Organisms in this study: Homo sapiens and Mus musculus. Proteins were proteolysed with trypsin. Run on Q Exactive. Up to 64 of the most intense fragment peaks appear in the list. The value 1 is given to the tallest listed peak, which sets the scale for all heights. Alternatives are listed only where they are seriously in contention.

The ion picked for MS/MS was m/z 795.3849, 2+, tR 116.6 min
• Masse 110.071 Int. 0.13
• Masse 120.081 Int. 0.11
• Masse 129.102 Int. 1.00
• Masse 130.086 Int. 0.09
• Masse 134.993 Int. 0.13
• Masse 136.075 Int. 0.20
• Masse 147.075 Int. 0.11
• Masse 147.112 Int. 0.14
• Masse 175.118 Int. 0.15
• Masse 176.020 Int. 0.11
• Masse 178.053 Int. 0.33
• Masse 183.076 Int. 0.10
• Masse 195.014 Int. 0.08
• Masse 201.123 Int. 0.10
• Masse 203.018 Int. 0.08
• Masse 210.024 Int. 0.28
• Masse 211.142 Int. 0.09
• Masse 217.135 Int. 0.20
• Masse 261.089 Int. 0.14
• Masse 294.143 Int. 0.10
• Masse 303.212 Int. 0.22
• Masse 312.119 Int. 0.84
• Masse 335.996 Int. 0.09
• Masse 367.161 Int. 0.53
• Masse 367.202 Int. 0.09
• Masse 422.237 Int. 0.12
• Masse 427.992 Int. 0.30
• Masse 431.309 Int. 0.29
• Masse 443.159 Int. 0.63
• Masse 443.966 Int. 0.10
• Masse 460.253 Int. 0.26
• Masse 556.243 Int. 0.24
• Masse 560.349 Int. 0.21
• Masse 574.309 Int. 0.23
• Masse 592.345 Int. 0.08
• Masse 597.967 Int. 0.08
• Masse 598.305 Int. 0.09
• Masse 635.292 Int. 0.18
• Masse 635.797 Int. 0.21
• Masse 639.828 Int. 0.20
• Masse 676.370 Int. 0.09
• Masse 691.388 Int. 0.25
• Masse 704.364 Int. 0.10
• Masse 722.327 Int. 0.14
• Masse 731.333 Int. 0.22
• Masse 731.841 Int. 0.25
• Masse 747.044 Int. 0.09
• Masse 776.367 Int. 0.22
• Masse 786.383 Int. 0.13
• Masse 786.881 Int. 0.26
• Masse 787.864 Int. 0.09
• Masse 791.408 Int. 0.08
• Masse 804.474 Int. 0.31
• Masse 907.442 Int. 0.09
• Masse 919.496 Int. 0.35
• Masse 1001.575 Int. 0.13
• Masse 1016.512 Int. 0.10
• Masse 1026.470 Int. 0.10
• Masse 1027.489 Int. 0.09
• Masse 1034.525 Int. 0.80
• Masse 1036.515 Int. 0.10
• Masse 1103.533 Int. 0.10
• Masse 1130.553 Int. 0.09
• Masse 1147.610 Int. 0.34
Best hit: [Gln->pyro-Glu]-QAEMLDDLMEKRK, probability 99%
Mods: cyclisation to pyroglutamate on the N-terminus | Chemical formula: C66H112N18O23S2 | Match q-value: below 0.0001 | Precursor neutral mass: 1588.755 Da
Ion assignments:
• Masse 110.071 Int. 0.13 <?>
• Masse 120.081 Int. 0.11 <?>
• Masse 129.102 Int. 1.00 <y1-H2O>
• Masse 130.086 Int. 0.09 <y1-NH3>
• Masse 134.993 Int. 0.13 <?>
• Masse 136.075 Int. 0.20 <?>
• Masse 147.075 Int. 0.11 <?>
• Masse 147.112 Int. 0.14 <y1>
• Masse 175.118 Int. 0.15 <?>
• Masse 176.020 Int. 0.11 <?>
• Masse 178.053 Int. 0.33 <?>
• Masse 183.076 Int. 0.10 <b2>
• Masse 195.014 Int. 0.08 <?>
• Masse 201.123 Int. 0.10 <?>
• Masse 203.018 Int. 0.08 <?>
• Masse 210.024 Int. 0.28 <?>
• Masse 211.142 Int. 0.09 <?>
• Masse 217.135 Int. 0.20 <?>
• Masse 261.089 Int. 0.14 <int. EM>
• Masse 294.143 Int. 0.10 <?>
• Masse 303.212 Int. 0.22 <y2>
• Masse 312.119 Int. 0.84 <b3>
• Masse 335.996 Int. 0.09 <?>
• Masse 367.161 Int. 0.53 <?>
• Masse 367.202 Int. 0.09 <?>
• Masse 422.237 Int. 0.12 <?>
• Masse 427.992 Int. 0.30 <?>
• Masse 431.309 Int. 0.29 <y3>
• Masse 443.159 Int. 0.63 <b4>
• Masse 443.966 Int. 0.10 <?>
• Masse 460.253 Int. 0.26 <y7++>
• Masse 556.243 Int. 0.24 <b5>
• Masse 560.349 Int. 0.21 <y4>
• Masse 574.309 Int. 0.23 <y9++>
• Masse 592.345 Int. 0.08 <?>
• Masse 597.967 Int. 0.08 <?>
• Masse 598.305 Int. 0.09 <?>
• Masse 635.292 Int. 0.18 <?>
• Masse 635.797 Int. 0.21 <?>
• Masse 639.828 Int. 0.20 <y10++>
• Masse 676.370 Int. 0.09 <?>
• Masse 691.388 Int. 0.25 <y5>
• Masse 704.364 Int. 0.10 <?>
• Masse 722.327 Int. 0.14 <b12++>
• Masse 731.333 Int. 0.22 <?>
• Masse 731.841 Int. 0.25 <?>
• Masse 747.044 Int. 0.09 <?>
• Masse 776.367 Int. 0.22 <?>
• Masse 786.383 Int. 0.13 <parent-H2O++>
• Masse 786.881 Int. 0.26 <?>
• Masse 787.864 Int. 0.09 <?>
• Masse 791.408 Int. 0.08 <?>
• Masse 804.474 Int. 0.31 <y6>
• Masse 907.442 Int. 0.09 <?>
• Masse 919.496 Int. 0.35 <y7>
• Masse 1001.575 Int. 0.13 <?>
• Masse 1016.512 Int. 0.10 <y8-H2O>
• Masse 1026.470 Int. 0.10 <?>
• Masse 1027.489 Int. 0.09 <?>
• Masse 1034.525 Int. 0.80 <y8>
• Masse 1036.515 Int. 0.10 <?>
• Masse 1103.533 Int. 0.10 <?>
• Masse 1130.553 Int. 0.09 <?>
• Masse 1147.610 Int. 0.34 <y9>